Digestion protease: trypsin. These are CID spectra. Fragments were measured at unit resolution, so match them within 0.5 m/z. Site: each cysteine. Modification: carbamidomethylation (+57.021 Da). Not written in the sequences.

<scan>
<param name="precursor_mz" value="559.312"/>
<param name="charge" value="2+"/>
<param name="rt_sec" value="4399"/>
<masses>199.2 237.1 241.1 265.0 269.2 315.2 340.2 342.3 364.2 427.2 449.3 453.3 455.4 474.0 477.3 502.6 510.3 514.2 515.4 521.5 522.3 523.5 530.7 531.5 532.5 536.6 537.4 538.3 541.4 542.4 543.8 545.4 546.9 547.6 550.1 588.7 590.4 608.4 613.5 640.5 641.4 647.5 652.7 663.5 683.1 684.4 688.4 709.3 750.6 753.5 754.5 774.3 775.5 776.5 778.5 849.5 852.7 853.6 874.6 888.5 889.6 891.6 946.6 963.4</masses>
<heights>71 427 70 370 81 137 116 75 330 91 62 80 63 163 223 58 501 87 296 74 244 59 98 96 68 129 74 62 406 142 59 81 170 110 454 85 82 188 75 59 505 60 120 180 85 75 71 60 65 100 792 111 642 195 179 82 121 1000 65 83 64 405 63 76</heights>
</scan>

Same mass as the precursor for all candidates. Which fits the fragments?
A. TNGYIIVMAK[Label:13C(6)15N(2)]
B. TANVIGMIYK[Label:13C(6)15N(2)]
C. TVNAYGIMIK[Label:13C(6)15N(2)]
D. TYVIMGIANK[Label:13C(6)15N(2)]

Final answer: D, TYVIMGIANK[Label:13C(6)15N(2)]. b and y ions with a match: 1 for A, 1 for B, 2 for C and 15 for D.

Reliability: 99%
Interpreted peaks:
y8	853.6
y7	754.5
y6	641.4
y5	510.3
parent-H2O++	550.1
a2	237.1
b2	265.0
b3	364.2
b4	477.3
b5	608.4
b7	778.5
y3	340.2
y8++	427.2
b8	849.5
b5-H2O	590.4
y2	269.2
y4	453.3
b9	963.4
b9-NH3	946.6
a4	449.3
b6-H2O	647.5